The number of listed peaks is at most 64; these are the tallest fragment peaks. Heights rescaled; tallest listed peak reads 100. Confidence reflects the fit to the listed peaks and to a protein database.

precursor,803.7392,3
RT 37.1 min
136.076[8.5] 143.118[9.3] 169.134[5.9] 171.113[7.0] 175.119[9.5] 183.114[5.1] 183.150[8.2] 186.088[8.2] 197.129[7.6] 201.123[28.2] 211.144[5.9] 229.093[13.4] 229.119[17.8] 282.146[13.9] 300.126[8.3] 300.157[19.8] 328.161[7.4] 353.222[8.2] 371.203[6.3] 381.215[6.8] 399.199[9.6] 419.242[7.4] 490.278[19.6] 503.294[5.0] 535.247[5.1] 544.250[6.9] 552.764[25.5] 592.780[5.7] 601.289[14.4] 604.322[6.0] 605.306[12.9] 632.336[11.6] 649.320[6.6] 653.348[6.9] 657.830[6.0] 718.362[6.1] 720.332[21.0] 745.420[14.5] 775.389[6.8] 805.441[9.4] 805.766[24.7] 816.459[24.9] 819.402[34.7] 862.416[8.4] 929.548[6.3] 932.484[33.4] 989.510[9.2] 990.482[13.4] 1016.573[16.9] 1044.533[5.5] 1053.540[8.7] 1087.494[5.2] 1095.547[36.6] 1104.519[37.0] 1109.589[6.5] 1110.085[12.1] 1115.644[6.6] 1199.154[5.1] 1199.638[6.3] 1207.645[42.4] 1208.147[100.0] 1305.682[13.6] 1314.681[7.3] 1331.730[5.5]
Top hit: RGFGSVNGSQNPLYIVDDAPFR, confident
Mass error: +3.5 ppm
Matched intensity: 41%
Bond coverage: 15 of 21
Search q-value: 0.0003
Observed mass: 2408.196 Da
Order not fixed by the main ion series: R1-V6, P20-F21
Marked peaks: y1 (175.119) | y3 (419.242) | y4 (490.278) | y5 (605.306) | y6 (720.332) | y7 (819.402) | y8 (932.484) | y9 (1095.547) | y11 (1305.682) | y11++ (653.348) | b6 (604.322) | b7 (718.362) | b8 (775.389) | b9 (862.416) | b10 (990.482) | b11 (1104.519) | b11++ (552.764) | b12++ (601.289) | b13++ (657.830) | b11-NH3 (1087.494) | b11-NH3++ (544.250) | b12-NH3++ (592.780) | b13-NH3++ (649.320) | int(PL-CO) (183.150) | int(PL) (211.144) | Y immonium (136.076)

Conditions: Organisms in this study: Cellulophaga lytica and Pseudosulfitobacter pseudonitzschiae. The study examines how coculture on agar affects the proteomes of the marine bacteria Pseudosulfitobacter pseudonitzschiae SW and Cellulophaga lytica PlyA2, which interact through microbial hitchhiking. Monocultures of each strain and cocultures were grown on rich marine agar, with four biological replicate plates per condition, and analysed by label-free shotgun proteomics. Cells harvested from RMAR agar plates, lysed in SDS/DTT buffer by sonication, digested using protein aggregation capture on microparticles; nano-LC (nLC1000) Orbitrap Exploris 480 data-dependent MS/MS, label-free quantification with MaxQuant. Digestion protease: trypsin. Acquisition details: instrument Orbitrap Exploris 480, fragmentation HCD.